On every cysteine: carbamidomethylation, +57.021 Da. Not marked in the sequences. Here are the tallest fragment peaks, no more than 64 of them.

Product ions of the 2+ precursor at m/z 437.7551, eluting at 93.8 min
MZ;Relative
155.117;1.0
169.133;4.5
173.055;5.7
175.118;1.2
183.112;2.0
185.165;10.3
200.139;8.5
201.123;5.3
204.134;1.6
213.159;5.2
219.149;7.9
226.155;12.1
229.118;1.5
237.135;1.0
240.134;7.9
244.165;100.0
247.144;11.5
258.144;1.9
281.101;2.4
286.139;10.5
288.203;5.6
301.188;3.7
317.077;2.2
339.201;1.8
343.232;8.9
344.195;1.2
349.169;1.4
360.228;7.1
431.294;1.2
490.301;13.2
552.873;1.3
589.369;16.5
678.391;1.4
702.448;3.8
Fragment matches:
244.165: y2+
343.232: y3+
490.301: y4+
589.369: y5+
702.448: y6+
173.055: b2+
286.139: b3+
226.155: y2-H2O+
258.144: a3+
185.165: internal IV-CO
201.123: internal DI-CO
213.159: internal IV
219.149: internal VF-CO
229.118: internal DI
247.144: internal VF
344.195: internal FVP
360.228: internal IVF
Top candidate: GDIVFVPK (prob. 0.99)
Mods: none; Precursor error: -0.4 ppm; Matched intensity: 82%; Backbone bonds with an ion: 5 of 7; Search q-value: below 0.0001; Observed mass: 873.496 Da; Residues the ladder does not order: G1-D2, P7-K8

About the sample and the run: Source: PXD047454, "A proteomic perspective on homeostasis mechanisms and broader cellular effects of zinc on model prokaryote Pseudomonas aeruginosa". Sample species: Pseudomonas aeruginosa PAO1. Sample details: material: cells; medium: M9 minimal medium; time: 16 h (mid-log phase). Enzyme used for proteolysis: trypsin. The data come from Q Exactive.